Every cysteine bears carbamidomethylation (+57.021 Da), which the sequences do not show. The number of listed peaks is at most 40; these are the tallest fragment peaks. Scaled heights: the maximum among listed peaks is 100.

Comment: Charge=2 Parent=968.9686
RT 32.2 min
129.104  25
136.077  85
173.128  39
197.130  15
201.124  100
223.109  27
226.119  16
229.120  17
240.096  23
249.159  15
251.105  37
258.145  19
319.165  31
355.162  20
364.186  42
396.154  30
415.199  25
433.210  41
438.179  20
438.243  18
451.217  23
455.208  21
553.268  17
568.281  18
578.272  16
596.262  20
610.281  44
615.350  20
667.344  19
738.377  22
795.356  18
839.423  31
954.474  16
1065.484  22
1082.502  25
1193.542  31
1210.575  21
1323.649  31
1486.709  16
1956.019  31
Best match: SLYSYIQQDTKGDYQK
How sure: firm
Modified residues: none | Calculated monoisotopic mass: 1935.9214 Da | Share of listed intensity explained: 62% | Bonds covered: 10 of 15 | Measured neutral mass: 1935.923 Da
Interpreted peaks:
Y immonium 136.077
a2 173.128
b2 201.124
internal YS-28 223.109
internal YS 251.105
y2-17 258.145
b3 364.186
b4-18 433.210
b4 451.217
y4 553.268
b5-18 596.262
y5 610.281
y6 738.377
y7 839.423
y9-17 1065.484
y9 1082.502
y10-17 1193.542
y10 1210.575
y11 1323.649
y12 1486.709

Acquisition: The sample comes from Oryctolagus cuniculus. Sample conditions: strain: paternal line R; material: seminal plasma; extract: 1D SDS-PAGE gel slices, in-gel trypsin digest. Cleavage enzyme: trypsin. The measurements were made on TripleTOF 5600.